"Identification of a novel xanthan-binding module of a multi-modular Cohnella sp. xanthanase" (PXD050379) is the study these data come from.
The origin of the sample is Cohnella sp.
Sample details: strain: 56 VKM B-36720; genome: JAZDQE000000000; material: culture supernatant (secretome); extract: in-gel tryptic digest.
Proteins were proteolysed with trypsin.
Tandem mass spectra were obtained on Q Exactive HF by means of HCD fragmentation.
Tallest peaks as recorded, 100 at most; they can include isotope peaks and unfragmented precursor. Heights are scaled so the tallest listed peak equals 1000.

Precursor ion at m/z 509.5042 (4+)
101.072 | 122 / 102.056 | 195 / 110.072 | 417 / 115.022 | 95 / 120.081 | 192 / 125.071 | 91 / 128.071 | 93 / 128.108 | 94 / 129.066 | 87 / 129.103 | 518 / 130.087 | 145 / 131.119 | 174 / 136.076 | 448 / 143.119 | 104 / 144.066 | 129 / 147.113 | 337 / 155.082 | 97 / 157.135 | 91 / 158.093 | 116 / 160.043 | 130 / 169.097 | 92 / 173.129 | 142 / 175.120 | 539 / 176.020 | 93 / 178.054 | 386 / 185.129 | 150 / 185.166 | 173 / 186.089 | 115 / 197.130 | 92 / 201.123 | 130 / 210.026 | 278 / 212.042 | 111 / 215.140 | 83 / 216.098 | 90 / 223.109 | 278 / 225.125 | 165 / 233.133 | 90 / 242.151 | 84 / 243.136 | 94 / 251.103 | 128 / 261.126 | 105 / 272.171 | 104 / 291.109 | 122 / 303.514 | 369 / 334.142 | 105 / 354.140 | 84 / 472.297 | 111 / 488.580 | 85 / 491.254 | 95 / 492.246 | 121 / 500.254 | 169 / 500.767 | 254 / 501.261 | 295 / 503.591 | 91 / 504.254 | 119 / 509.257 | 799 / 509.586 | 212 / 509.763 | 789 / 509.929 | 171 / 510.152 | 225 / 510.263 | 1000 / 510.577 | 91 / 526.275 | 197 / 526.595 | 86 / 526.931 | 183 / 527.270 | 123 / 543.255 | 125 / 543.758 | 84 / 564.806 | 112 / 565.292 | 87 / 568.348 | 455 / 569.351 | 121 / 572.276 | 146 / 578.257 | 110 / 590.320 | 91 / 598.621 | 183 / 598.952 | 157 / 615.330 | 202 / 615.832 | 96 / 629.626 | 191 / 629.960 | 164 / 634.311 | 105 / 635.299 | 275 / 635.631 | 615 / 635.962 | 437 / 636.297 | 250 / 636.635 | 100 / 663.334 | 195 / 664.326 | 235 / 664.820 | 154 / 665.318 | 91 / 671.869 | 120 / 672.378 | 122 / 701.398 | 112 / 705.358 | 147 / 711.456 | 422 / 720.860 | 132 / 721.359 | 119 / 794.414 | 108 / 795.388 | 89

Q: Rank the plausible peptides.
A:
#1 LQTDHIELYQMHHVDR, secure, 99%

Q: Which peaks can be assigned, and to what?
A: 101.072 is imm Q | 102.056 is imm E | 110.072 is imm H | 136.076 is imm Y | 158.093 is y1-NH3 | 175.120 is y1 | 225.125 is b2-NH3 | 242.151 is b2 | 354.140 is TDH internal | 526.275 is y4 | 526.595 is y12+++ | 543.255 is y8++ | 543.758 is y8++ isotope | 578.257 is b5-NH3 | 598.621 is y14+++ | 598.952 is y14+++ isotope | 663.334 is y5 | 720.860 is y11++ | 721.359 is y11++ isotope

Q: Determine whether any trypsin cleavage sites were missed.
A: It has none.

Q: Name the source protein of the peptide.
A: Aldo/keto reductase (KB449_11430, A0ABT6THZ2, Cohnella hashimotonis), residues 119 to 134.

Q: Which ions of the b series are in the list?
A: b2.